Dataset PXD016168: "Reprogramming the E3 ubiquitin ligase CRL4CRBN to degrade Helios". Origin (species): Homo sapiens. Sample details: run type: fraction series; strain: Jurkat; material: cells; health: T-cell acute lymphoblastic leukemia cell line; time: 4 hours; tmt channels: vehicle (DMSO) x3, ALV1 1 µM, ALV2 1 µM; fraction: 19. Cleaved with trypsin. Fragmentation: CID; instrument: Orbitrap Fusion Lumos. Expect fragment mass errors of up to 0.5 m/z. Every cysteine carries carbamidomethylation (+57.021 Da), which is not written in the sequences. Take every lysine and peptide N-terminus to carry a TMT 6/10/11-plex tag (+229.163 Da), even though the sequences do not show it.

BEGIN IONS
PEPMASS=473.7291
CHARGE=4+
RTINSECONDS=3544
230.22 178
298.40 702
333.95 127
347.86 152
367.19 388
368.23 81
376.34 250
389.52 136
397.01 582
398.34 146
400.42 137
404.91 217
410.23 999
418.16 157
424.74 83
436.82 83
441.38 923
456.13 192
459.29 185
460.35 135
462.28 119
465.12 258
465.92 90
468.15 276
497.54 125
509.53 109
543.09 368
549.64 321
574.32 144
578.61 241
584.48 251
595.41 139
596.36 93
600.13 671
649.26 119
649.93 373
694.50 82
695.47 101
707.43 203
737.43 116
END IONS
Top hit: HLDVTCEAYDHFR (prob. 99%)
PTMs: only the fixed ones
Elemental formula: C80[13C]4H123N22[15N]O25S
Theoretical neutral mass: 1890.8886 Da
Cleavages seen: 8 of 12
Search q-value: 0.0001
Neutral mass: 1890.887 Da
Stretches of unproven order: L2-D3, C6-E7, H11-R13
Ions assigned:
  230.22 y3++
  298.40 b3++
  347.86 b4++
  367.19 b1
  368.23 b1 13C
  398.34 b5++
  400.42 y9+++
  404.91 y6++
  441.38 y3-H2O
  459.29 y3
  462.28 b2-H2O
  509.53 y12+++
  543.09 b7++
  549.64 y8++
  574.32 y4
  578.61 b8++
  595.41 b3
  600.13 y9++
  649.26 y10++
  694.50 b4
  737.43 y5